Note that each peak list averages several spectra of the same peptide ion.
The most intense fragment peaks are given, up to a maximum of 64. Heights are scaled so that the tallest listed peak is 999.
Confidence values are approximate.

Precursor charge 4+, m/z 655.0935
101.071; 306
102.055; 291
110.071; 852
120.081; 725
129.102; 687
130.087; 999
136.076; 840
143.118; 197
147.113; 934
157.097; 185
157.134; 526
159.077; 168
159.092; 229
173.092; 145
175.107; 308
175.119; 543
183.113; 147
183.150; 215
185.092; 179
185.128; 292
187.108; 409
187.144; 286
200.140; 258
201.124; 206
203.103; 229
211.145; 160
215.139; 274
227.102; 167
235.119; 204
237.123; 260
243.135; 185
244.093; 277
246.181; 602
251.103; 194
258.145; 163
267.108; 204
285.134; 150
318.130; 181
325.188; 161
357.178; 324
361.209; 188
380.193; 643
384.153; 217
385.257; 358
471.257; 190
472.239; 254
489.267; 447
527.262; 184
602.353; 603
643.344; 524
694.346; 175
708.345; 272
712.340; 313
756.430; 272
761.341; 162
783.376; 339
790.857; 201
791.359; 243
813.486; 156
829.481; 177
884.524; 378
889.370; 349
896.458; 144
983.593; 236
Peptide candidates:
* IEHFQGALNNGPHYPLNILQDVK: 99%
Explained intensity: 63%; From protein: Alpha-xylosidase (yicI, P31434); Position in protein: 69-91; Residues whose order the peaks leave open: I1-E2, Q5-G6, N9-H13, Y14-L16, N17-I18
Peak identities: y1 = 147.11; y2 = 246.18; y3 = 361.21; y4 = 489.27; y5 = 602.35; y7 = 829.48; b2 = 243.14; b3 = 380.19; b4 = 527.26; b6 = 712.34; b7 = 783.38; b8 = 896.46; b13(2+) = 708.35; y1-H2O = 129.10; y1-NH3 = 130.09; y4-H2O = 471.26; y4-NH3 = 472.24; a2 = 215.14; int. AL-CO = 157.13; int. PL-CO = 183.15; int. AL = 185.13; int. PL = 211.15; int. PH = 235.12; int. QD = 244.09; int. EH = 267.11; int. HF = 285.13; int. PLN = 325.19; int. LQD = 357.18; immonium Q = 101.07; immonium E = 102.06; immonium H = 110.07; immonium F = 120.08; immonium Y = 136.08

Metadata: The biological material was derived from Escherichia coli. Fragmentation | HCD.